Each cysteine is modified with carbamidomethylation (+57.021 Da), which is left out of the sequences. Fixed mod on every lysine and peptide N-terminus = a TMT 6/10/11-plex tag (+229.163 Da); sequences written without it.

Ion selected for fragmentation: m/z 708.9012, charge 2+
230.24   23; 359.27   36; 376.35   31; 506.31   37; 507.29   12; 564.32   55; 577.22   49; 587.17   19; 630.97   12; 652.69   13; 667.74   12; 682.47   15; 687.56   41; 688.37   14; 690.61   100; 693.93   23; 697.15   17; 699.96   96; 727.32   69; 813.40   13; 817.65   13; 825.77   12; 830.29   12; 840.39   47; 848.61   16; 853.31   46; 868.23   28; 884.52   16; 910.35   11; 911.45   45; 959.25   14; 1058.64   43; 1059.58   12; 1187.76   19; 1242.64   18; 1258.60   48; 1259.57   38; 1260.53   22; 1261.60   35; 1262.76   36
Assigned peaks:
| m/z | ion |
|---|---|
| 376.35 | y1 |
| 564.32 | y3 |
| 727.32 | y4 |
| 840.39 | y5 |
| 911.45 | y6 |
| 1058.64 | y7 |
| 359.27 | b1 |
| 506.31 | b2 |
| 577.22 | b3 |
| 690.61 | b4 |
| 853.31 | b5 |
| 910.35 | b6 |
| 699.96 | precursor-H2O^2+ |
| 1059.58 | y7 isotope |
Putative peptide: EFALYGMK
Chance of being right: 99%
PTMs: only the fixed ones
Calculated mass: 1415.7889 Da
Error: -0.7 ppm
Matched intensity: 56%
From protein: Neutral ceramidase (Asah2, Q9JHE3)
Residues: 532-539
Organism: Mus musculus
Measured neutral mass: 1415.788 Da
Order not shown by the fragments: none

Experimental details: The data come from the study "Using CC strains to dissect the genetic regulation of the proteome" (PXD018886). Species sampled: Mus musculus. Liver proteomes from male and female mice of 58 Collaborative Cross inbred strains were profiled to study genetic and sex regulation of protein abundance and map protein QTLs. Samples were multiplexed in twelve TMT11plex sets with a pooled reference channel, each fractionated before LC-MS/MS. Conditions of this sample: material: liver; strain: Collaborative Cross inbred strains (mixed); mixed: 10 Collaborative Cross mice of both sexes plus pooled reference channel. The protein sample was treated with trypsin for digestion. Fragmentation: CID; instrument: Orbitrap Fusion Lumos. Fragment tolerance: 0.5 m/z.